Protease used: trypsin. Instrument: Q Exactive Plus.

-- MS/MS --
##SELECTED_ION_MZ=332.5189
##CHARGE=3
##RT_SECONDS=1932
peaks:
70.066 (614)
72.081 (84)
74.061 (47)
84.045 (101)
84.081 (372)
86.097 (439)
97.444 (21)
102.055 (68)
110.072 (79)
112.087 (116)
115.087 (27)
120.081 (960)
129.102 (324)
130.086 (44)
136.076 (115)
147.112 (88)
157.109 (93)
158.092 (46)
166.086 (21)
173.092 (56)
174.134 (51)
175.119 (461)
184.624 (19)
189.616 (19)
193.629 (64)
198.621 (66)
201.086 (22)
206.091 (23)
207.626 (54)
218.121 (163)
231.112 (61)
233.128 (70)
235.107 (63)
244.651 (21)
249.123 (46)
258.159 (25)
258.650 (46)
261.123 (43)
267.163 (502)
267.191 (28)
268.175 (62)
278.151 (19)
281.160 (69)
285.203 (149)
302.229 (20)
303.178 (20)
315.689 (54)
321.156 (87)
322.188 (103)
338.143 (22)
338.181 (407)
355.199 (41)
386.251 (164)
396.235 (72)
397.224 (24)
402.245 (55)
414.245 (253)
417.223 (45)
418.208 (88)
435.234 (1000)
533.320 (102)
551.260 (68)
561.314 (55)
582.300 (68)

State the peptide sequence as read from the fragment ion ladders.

The precursor's neutral mass is 994.535 Da, given m/z 332.5189 and charge 3+.

y ions in order from the C-terminus, measured from water plus a proton (19.018):
y1 175.119: +156.101 = R
y2 338.181: +163.062 = Y
y3 435.234: +97.053 = P
y4 582.300: +147.066 = F
MH+ exceeds the last y ion by 413.24, corresponding to a gap that this step does not resolve

b fragments, read from the N-terminus, starting with one proton (1.007):
b2 285.203: +284.196 = possibly K + R
b3 414.245: +129.042 = E
b4 561.314: +147.069 = F
End of the b ladder to MH+ - H2O: 416.22 = a gap that this step does not resolve

Reading, N- to C-terminus: <gap 284.196>EFPYR (unresolved stretches are given as masses).

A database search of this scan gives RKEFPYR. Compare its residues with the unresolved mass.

Gap 284.196 -> RK (284.196)
Whole peptide: calculated 994.535 Da, measured 994.535.

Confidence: almost certain, 99%
Annotated peaks:
y3 435.234
imm(F) 120.081
imm(P) 70.066
y1 175.119
y2 338.181
imm(K-NH3) 84.081
b3 414.245
a3 386.251
y3++ 218.121
b2 285.203
imm(R-NH3) 112.087
imm(Y) 136.076
a4 533.320
imm(E-H2O) 84.045
y1-H2O 157.109
y3-NH3 418.208
y2-NH3 321.156
b3-H2O 396.235
PY-CO internal 233.128
b4++ 281.160
imm(E) 102.055
y4 582.300
b3-H2O++ 198.621
b2-NH3 268.175
b4 561.314
b3++ 207.626
y1-NH3 158.092
y3-H2O 417.223
PY internal 261.123
b2-H2O 267.191